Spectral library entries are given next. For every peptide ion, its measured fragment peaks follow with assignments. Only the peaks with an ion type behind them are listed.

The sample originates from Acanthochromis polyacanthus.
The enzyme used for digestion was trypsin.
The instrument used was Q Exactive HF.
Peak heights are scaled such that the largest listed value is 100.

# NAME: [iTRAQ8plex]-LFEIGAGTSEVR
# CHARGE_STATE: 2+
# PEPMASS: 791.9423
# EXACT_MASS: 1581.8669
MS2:
102.06;4 = E immonium
112.09;11 = R-NH3 immonium
158.09;7 = y1-NH3
175.12;100 = y1
257.16;4 = y2-NH3
274.19;39 = y2
305.21;44 = tag ion
390.30;7 = a1
418.29;81 = b1
565.36;12 = b2
648.33;4 = y6
694.41;25 = b3
776.39;27 = y8
889.48;19 = y9
1018.51;14 = y10
1165.59;36 = y11
Estimated confidence: confident

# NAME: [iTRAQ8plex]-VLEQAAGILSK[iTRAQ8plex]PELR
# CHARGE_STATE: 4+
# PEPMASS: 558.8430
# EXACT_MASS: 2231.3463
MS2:
101.07;19 = Q immonium
102.06;21 = E immonium
129.07;14 = int. AG
143.08;2 = int. AA
172.11;2 = int. QA-CO
175.12;22 = y1
200.10;9 = int. QA
201.12;1 = int. LS
215.14;6 = int. LE-CO
227.10;2 = int. PE
240.10;17 = int. EQ-H2O
242.15;6 = int. AGI
243.13;17 = int. LE
258.11;8 = int. EQ
271.14;2 = int. QAA
271.18;2 = y2-NH3
288.20;36 = y2
305.21;20 = tag ion
353.18;2 = int. LEQ-H2O
371.19;7 = int. LEQ
376.29;9 = a1
404.28;100 = b1
417.25;1 = y3
489.37;5 = a2
497.27;8 = y4-NH3
514.30;37 = y4
517.37;47 = b2
573.86;6 = y7++
646.41;32 = b3
658.91;2 = y9++
774.46;24 = b4
845.51;9 = b5
946.58;2 = y5
973.56;11 = b7
1033.63;10 = y6
1146.70;6 = y7
Estimated confidence: confident

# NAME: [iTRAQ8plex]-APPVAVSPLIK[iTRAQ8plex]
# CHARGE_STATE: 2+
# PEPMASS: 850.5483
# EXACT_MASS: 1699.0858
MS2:
268.17;4 = int. PVA
294.18;7 = int. PPV
298.18;2 = int. SPL
305.21;17 = tag ion
348.25;10 = a1
365.22;13 = int. PPVA
367.23;2 = int. PVAV
376.25;100 = b1
451.32;27 = y1
454.27;2 = int. PVAVS
464.29;14 = int. PPVAV
473.30;3 = b2
551.32;10 = int. PPVAVS
564.40;6 = y2
662.93;12 = y10++
669.42;2 = b4
740.46;4 = b5
774.54;23 = y4
839.53;3 = b6
861.57;15 = y5
908.56;2 = b7-H2O
926.56;2 = b7
960.64;4 = y6
1031.68;5 = y7
1130.74;2 = y8
1227.80;4 = y9
1324.85;18 = y10
Estimated confidence: confident

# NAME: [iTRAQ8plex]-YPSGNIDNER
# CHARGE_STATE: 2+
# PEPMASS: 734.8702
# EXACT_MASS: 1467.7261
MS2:
112.09;3 = R-NH3 immonium
157.11;2 = y1-H2O
175.12;41 = y1
304.16;3 = y2
305.21;21 = tag ion
356.15;2 = int. PSGN
401.18;3 = y3-NH3
418.20;43 = y3
440.28;30 = a1
468.27;73 = b1
533.23;3 = y4
584.27;3 = int. PSGNID
646.31;3 = y5
817.38;7 = y7
904.41;10 = y8
983.44;3 = y9-H2O
984.44;6 = y9-NH3
1001.47;100 = y9
Estimated confidence: confident